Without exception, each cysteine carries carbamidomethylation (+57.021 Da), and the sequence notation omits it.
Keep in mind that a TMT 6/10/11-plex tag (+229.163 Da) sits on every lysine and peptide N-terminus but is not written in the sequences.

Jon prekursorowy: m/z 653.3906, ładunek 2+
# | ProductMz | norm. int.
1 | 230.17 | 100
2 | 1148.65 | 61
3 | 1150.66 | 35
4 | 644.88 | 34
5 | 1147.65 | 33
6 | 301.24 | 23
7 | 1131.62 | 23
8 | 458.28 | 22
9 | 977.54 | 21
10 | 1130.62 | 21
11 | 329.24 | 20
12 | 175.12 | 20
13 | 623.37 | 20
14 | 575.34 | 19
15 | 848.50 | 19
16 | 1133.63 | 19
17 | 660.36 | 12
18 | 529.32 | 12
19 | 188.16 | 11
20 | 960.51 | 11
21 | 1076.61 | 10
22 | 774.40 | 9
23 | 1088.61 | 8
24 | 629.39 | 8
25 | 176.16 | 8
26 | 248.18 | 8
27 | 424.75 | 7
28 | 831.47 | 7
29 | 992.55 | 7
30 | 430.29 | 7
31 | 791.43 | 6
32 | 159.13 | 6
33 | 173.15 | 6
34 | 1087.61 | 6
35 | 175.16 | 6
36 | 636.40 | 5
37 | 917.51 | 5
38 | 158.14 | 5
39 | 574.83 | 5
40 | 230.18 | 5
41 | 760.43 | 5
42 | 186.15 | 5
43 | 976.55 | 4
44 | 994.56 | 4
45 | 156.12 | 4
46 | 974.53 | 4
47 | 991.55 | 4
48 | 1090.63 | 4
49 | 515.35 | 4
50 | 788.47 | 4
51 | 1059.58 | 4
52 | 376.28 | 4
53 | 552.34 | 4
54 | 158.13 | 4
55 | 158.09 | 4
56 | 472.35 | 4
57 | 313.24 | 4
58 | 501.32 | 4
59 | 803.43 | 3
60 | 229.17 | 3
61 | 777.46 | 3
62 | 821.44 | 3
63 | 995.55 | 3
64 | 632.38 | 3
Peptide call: VEAMNKR (0.99)
Calculated mass: 1304.7640 Da | Error: +2.0 ppm | Share of listed intensity explained: 46% | Bond coverage: 6 of 6 | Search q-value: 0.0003 | Residues whose order the peaks leave open: none
Matched peaks: y1 at 175.12 | y4 at 777.46 | y5 at 848.50 | y5²⁺ at 424.75 | y6 at 977.54 | b1 at 329.24 | b2 at 458.28 | b3 at 529.32 | b4 at 660.36 | b5 at 774.40 | y1-NH3 at 158.09 | y2-NH3 at 515.35 | y3-NH3 at 629.39 | y4-NH3 at 760.43 | y5-NH3 at 831.47 | y6-NH3 at 960.51 | a1 at 301.24 | a2 at 430.29 | a3 at 501.32 | p-NH3²⁺ at 644.88 | whole tag at 230.17

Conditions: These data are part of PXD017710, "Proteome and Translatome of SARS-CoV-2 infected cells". The specimen is from Homo sapiens. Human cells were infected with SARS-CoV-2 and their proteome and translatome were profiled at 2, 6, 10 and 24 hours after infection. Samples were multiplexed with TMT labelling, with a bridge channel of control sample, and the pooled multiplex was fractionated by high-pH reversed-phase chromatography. Sample conditions: run type: fraction series; material: cells; fraction: 6. The digestion used trypsin. Instrument: Q Exactive HF, HCD.